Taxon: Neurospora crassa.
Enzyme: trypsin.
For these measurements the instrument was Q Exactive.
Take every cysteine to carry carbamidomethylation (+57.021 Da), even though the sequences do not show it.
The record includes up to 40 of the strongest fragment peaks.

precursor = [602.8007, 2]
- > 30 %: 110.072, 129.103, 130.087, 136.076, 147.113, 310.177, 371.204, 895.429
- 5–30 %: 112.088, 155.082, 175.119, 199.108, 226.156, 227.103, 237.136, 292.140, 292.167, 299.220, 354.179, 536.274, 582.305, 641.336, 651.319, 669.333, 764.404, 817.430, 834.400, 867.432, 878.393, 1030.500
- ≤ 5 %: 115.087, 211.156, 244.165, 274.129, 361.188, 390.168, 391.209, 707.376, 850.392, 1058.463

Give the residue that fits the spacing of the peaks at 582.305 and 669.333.
The gap is 87.028, which matches serine (S), residue mass 87.032.

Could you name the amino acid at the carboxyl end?
Lysine [K].

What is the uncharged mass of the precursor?
The calculation (m/z − 1.00728) × 2 returns 1203.587 Da.

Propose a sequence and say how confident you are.
RVDPNSPEYK
Probability correct: 0.99

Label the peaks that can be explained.
b3 (371.204); imm. Y (136.076); y1-H2O (129.103); b8 (895.429); y2 (310.177); y1 (147.113); y1-NH3 (130.087); b6 (669.333); a8 (867.432); int PE (227.103); y7 (834.400); y4 (536.274); b5 (582.305); b6-H2O (651.319); a6 (641.336); y2-H2O (292.167); int PE-CO (199.108); b3-NH3 (354.179); imm. R-NH3 (112.088); int PEY (390.168)

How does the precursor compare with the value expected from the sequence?
Theoretical m/z 602.8015; mass error -1.3 ppm.